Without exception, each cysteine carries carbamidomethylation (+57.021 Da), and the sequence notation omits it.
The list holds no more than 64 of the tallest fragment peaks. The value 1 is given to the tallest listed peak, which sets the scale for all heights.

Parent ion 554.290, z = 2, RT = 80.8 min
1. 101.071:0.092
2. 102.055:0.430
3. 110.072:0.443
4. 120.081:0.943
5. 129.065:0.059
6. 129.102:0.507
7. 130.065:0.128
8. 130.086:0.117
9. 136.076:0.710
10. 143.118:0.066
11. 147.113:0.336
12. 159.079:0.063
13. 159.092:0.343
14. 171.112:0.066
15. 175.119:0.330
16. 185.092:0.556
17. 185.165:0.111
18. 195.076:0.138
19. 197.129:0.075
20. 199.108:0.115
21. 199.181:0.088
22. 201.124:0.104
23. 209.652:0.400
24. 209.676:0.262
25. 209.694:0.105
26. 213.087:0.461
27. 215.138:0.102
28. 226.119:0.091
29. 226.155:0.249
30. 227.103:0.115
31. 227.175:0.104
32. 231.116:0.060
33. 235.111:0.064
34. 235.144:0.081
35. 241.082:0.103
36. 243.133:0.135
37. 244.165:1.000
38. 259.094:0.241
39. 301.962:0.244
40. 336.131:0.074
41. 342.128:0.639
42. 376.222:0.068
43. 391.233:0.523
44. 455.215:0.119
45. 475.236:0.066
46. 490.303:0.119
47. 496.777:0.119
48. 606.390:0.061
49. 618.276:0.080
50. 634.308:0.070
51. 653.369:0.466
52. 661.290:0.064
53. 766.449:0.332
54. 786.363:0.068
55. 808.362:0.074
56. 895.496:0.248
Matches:
- DPELYVFPK 50%
- DPEIYVFPK 50%
Annotated peaks, taking the likeliest candidate: 147.113 -> y1+ +K, 244.165 -> y2+ +P, 391.233 -> y3+ +F, 490.303 -> y4+ +V, 653.369 -> y5+ +Y, 766.449 -> y6+ +L, 895.496 -> y7+ +E, 496.777 -> y8++ +P, 213.087 -> b2+ +DP, 342.128 -> b3+ +E, 455.215 -> b4+ +L, 618.276 -> b5+ +Y, 129.102 -> y1-H2O+, 130.086 -> y1-NH3+, 226.155 -> y2-H2O+, 195.076 -> b2-H2O+, 185.092 -> a2+, 199.108 -> int(PE-CO), 215.138 -> int(EL-CO), 227.103 -> int(PE), 243.133 -> int(EL), 376.222 -> int(LYV), 102.055 -> Imm-E, 120.081 -> Imm-F, 136.076 -> Imm-Y

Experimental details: This sample is of Arabidopsis thaliana origin. Recorded for this sample: strain: Columbia-0; genotype: wild type. Protein digestion was performed with trypsin. Measured on Q Exactive HF (HCD).